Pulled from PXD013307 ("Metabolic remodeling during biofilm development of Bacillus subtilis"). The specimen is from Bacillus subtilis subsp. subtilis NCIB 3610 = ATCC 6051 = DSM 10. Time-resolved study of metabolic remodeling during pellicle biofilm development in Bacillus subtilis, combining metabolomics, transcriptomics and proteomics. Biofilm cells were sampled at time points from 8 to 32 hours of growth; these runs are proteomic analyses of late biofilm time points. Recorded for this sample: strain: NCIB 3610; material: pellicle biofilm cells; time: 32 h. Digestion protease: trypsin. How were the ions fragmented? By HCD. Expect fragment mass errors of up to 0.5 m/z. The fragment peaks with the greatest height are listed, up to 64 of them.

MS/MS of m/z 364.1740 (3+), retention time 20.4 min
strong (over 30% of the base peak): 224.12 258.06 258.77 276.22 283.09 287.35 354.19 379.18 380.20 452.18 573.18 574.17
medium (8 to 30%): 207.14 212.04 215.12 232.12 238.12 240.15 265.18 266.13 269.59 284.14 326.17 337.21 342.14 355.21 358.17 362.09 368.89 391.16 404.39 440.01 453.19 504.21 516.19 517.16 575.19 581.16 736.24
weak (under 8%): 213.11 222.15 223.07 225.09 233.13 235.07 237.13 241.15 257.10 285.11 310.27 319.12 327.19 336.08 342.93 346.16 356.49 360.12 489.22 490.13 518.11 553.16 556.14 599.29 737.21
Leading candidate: [Gln->pyro-Glu]-QTAAYGHFGR (0.99)
Chemical formula: C49H67N15O14
Precursor mass error: +0.9 ppm
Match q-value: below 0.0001
Protein: S-adenosylmethionine synthase (metK, P54419)
Residues: 368-377
Precursor neutral mass: 1089.500 Da
Peak identities: 232.12 -> y2, 379.18 -> y3, 516.19 -> y4, 258.77 -> y4^2+, 573.18 -> y5, 287.35 -> y5^2+, 736.24 -> y6, 368.89 -> y6^2+, 404.39 -> y7^2+, 440.01 -> y8^2+, 215.12 -> y2-NH3, 337.21 -> b4-H2O, 358.17 -> precursor-H2O^3+, 380.20 -> y3 isotope, 737.21 -> y6 isotope